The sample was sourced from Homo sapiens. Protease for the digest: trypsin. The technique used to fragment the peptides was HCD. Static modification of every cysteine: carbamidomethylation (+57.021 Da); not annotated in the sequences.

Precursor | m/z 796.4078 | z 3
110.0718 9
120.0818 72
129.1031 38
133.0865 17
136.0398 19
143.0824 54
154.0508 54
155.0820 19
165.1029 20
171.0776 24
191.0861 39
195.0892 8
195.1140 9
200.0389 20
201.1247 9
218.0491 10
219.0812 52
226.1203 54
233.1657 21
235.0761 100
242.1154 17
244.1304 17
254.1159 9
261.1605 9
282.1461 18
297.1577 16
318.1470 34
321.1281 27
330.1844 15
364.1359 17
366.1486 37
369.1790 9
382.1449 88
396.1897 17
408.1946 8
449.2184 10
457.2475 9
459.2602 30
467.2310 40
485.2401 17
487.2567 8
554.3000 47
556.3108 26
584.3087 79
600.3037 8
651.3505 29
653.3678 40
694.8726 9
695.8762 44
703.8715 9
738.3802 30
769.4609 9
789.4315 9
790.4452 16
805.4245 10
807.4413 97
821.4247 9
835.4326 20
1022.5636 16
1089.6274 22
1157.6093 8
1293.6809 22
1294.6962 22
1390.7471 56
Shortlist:
#1 SM[+15.9949]FLSTAATAPPSSSKPGPPPQSK [0.90]
Formula: C104H167N27O35S
Error: +7.4 ppm
Intensity explained: 52%
Backbone bonds with an ion: 9 of 23
Source protein: Serine/threonine-protein kinase PAK 6 (PAK6, Q9NQU5)
Neutral mass: 2386.202 Da
Stretches of unproven order: S1-M2, L4-A10, P12-S14, S15-K16, P17-G18, P21-K24
Peaks accounted for: y4 at 459.2602, y5 at 556.3108, y6 at 653.3678, y8 at 807.4413, y10 at 1022.5636, y13 at 1293.6809, y14 at 1390.7471, y14^2+ at 695.8762, b2 at 235.0761, b3 at 382.1449, y1-18 at 129.1031, y8-18 at 789.4315, b2-64 at 171.0776, b3-64 at 318.1470, b3-18 at 364.1359, int. TAA-18 at 226.1203, int. TAA at 244.1304, int. PPS at 282.1461, int. PPSS at 369.1790, int. M[+15.9949]FL at 408.1946, int. PSSSK at 487.2567, int. PPSSSK at 584.3087, imm(F) at 120.0818